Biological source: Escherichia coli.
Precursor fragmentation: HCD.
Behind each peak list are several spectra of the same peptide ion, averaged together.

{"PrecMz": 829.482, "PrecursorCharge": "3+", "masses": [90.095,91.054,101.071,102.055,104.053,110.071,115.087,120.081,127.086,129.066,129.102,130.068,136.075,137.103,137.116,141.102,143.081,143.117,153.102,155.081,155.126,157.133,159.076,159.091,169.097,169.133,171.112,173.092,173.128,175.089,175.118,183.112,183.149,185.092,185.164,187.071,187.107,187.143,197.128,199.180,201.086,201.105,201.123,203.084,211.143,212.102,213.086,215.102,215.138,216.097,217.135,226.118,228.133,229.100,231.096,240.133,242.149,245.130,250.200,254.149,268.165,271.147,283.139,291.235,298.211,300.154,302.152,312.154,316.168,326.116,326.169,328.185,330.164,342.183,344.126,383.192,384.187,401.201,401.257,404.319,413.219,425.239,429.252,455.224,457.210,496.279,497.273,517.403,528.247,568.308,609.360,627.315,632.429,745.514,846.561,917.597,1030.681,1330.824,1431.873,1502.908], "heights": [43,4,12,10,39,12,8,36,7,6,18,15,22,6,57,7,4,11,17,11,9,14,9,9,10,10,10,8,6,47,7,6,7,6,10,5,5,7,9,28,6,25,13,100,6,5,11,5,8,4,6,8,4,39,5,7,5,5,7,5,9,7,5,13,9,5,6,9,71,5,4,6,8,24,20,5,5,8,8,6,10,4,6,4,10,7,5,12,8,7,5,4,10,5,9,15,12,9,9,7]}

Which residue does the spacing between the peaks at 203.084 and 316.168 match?
The spacing of 113.084 matches leucine or isoleucine (L/I), whose residue mass is 113.084.

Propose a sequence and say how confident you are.
MALIVDPMLATGGSVIATIDLLK[+8.0142]K[+8.0142], probability 99%

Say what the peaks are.
m/z 203.084: b2
m/z 316.168: b3
m/z 137.116: y1-H2O
m/z 175.089: a2
m/z 104.053: M immonium
m/z 342.183: internal-PML
m/z 344.126: internal-DPM
m/z 917.597: y8
m/z 291.235: y2
m/z 517.403: y4
m/z 1030.681: y9
m/z 457.210: internal-DPML
m/z 632.429: y5
m/z 413.219: internal-PMLA
m/z 846.561: y7
m/z 298.211: internal-ALI
m/z 155.126: y1
m/z 1330.824: y13
m/z 312.154: internal-VDP
m/z 1431.873: y14
m/z 401.257: a4
m/z 401.201: internal-ATID
m/z 330.164: internal-TID
m/z 1502.908: y15
m/z 404.319: y3
m/z 429.252: b4
m/z 328.185: internal-IVD
m/z 745.514: y6
m/z 425.239: internal-IVDP
m/z 216.097: internal-TGG

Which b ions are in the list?
b2, b3 and b4.